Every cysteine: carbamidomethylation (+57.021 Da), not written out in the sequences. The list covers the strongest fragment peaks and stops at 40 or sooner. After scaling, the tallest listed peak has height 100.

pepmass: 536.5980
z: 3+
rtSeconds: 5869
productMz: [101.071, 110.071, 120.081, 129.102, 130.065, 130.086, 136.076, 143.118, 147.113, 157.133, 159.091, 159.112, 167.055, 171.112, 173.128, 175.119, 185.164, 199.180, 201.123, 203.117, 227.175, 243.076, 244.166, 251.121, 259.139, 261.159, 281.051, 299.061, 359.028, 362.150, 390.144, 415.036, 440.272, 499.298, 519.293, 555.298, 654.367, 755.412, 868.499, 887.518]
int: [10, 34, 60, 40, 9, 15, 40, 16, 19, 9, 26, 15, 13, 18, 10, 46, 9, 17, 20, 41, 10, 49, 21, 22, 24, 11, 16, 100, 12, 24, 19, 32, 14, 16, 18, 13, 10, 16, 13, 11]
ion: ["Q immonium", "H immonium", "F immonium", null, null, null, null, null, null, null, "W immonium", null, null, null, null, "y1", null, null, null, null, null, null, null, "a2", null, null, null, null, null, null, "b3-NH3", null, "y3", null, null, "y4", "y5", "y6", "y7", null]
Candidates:
  FMQWM(+15.99)LTVDHKR (prob. 75%)
  FM(+15.99)QWMLTVDHKR (prob. 20%)
The fragments leave the site open.
Measured neutral mass: 1606.772 Da

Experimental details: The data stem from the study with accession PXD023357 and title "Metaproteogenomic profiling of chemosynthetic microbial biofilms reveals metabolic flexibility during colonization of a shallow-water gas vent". Proteins extracted in Laemmli buffer with DTT, sonication, 95 °C, then urea; SDS-PAGE in-gel tryptic digest; label-free nanoLC-MS/MS on C18 with Q Exactive HF, data-dependent top-20 HCD; X!Tandem search against metagenomes. Recorded for this sample: organism: microbial mat metagenome (Epsilon- and Gammaproteobacteria); material: filamentous microbial biofilm; setting: shallow-water marine gas vent, about 3 m depth; extract: total protein, Laemmli buffer and urea, in-gel trypsin digest; method: label-free nanoLC-MS/MS, C18, Q Exactive HF, data-dependent acquisition. The sample was digested using trypsin.